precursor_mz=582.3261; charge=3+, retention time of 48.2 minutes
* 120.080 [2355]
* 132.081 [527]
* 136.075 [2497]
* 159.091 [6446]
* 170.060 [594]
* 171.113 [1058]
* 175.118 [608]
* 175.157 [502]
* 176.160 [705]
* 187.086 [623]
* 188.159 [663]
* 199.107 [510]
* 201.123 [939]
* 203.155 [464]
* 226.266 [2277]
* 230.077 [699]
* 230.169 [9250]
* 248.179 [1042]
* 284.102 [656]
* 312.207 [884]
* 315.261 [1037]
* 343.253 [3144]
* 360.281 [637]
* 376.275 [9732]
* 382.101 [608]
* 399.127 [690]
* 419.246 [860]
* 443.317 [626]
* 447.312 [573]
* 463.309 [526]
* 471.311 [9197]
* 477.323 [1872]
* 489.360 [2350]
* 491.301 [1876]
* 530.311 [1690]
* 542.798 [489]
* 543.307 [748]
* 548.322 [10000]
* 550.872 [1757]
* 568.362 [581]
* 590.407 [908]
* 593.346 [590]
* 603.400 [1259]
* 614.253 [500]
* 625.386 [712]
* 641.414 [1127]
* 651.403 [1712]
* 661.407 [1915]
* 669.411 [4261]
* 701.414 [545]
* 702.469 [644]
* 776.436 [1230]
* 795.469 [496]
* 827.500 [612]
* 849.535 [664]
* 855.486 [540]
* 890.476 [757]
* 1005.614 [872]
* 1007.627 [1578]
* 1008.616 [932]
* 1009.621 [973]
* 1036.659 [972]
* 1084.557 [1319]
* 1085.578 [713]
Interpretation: (tmt)-LQPTWNDLGDK(tmt) (firm)
Mass error: +0.2 ppm
Intensity explained: 65%
Protein: Thioredoxin domain-containing protein 5 (TXNDC5, Q8NBS9)
Assigned peaks: 376.275 [y1], 491.301 [y2], 548.322 [y3], 661.407 [y4], 776.436 [y5], 890.476 [y6], 343.253 [b1], 471.311 [b2], 568.362 [b3], 669.411 [b4], 855.486 [b5], 1084.557 [b7], 530.311 [y3-H2O], 651.403 [b4-H2O], 315.261 [a1], 443.317 [a2], 641.414 [a4], 827.500 [a5], 171.113 [int. LG], 199.107 [int. PT], 230.077 [int. ND], 614.253 [int. PTWND], 159.091 [imm(W)], 230.169 [whole tag]

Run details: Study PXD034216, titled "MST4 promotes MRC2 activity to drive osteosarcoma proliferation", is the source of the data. Taxon: Homo sapiens. Conditions of this sample: strain: SaOS-2; material: osteosarcoma cells; tmt mix: MST4 overexpression and empty vector control, three replicates each. enzyme=trypsin. Recorded with HCD fragmentation (instrument: Orbitrap Fusion).